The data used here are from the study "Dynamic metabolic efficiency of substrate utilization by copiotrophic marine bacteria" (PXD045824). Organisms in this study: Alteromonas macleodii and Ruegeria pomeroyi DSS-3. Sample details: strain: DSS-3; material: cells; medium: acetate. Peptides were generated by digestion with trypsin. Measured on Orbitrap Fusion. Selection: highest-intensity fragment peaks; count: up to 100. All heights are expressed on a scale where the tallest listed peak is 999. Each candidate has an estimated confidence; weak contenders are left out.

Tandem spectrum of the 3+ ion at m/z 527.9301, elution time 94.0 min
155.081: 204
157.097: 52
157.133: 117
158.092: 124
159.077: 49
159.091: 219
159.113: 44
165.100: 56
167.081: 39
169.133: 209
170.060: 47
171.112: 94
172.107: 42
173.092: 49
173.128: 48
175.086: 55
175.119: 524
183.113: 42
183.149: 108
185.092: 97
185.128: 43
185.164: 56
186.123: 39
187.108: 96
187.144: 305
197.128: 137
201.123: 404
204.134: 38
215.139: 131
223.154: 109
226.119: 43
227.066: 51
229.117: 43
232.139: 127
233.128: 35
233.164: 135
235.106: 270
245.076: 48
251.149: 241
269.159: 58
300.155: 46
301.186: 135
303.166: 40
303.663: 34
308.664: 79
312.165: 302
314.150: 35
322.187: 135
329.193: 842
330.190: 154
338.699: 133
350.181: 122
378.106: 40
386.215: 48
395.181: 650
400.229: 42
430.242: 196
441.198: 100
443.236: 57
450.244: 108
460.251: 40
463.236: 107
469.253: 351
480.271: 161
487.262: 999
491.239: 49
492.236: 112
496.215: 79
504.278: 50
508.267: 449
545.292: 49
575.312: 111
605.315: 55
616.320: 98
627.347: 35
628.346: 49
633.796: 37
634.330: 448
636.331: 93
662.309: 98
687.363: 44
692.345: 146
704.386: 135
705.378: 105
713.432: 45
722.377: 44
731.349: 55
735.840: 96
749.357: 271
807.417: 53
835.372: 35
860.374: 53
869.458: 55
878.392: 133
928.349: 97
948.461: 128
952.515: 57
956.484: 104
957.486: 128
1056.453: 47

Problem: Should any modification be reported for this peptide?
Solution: Nope.

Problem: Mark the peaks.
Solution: int(PG) at 155.081, y(1)-NH3 at 158.092, int(GT) at 159.077, Imm-W at 159.091, y(3)²⁺ at 165.100, int(PV-CO) at 169.133, y(1) at 175.119, int(PV) at 197.128, int(VE-CO) at 201.123, int(HL-CO) at 223.154, int(ED-H2O) at 227.066, int(VE) at 229.117, y(2) at 232.139, int(ED) at 245.076, int(HL) at 251.149, b(5)²⁺ at 303.166, y(6)-H2O²⁺ at 308.664, y(3)-NH3 at 312.165, int(AHL) at 322.187, y(3) at 329.193, b(3) at 395.181, y(4) at 430.242, int(PVED) at 441.198, y(5)-H2O at 469.253, a(4) at 480.271, y(5) at 487.262, b(4) at 508.267, b(5) at 605.315, y(6)-H2O at 616.320, y(6) at 634.330, b(6) at 704.386, y(7)-H2O at 731.349, y(7) at 749.357, y(8) at 878.392, b(8) at 948.461

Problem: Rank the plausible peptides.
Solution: WAHLPVEDFGTPGR - almost certain